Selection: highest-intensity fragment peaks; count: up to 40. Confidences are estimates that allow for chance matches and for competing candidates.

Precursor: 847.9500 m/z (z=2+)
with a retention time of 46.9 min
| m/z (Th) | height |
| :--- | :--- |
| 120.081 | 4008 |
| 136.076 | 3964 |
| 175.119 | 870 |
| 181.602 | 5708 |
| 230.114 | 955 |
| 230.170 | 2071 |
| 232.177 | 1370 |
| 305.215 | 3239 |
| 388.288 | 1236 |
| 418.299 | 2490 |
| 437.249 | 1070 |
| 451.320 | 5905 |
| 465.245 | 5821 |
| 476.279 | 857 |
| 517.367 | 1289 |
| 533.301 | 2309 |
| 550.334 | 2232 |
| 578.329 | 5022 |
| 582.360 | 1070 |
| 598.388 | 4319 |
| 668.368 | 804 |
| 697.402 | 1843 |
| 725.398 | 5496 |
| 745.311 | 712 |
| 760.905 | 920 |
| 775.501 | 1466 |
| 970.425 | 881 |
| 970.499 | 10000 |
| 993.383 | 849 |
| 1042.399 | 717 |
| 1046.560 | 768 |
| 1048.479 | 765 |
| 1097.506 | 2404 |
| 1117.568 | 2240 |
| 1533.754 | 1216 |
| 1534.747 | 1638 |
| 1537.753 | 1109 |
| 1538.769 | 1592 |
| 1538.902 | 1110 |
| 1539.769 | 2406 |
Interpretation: (tmtpro)-C(cam)IFPC(cam)DFK(tmtpro) (prob. 98%)
Formula: C65[13C]14H121N13[15N]4O19S2 | Calculated monoisotopic mass: 1693.8817 Da | Precursor error: +2.2 ppm | Intensity explained: 57% | Backbone bonds with an ion: 5 of 7 | Protein's organism: Mus musculus | Measured neutral mass: 1693.885 Da | Peptide ends: one end was not made by the enzyme | Residues whose order the peaks leave open: P4-D6
Ions assigned:
  120.081 imm(F)
  305.215 tag ion
  437.249 a1
  451.320 y1
  465.245 b1
  550.334 a2
  578.329 b2
  598.388 y2
  697.402 a3
  725.398 b3
  970.499 y5
  1097.506 b6
  1117.568 y6

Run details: Sample origin: Mus musculus. The sample: multiplex: pooled TMTpro-16plex channels of mixed experimental conditions. Protease for the digest: trypsin. Acquired on Orbitrap Eclipse with HCD.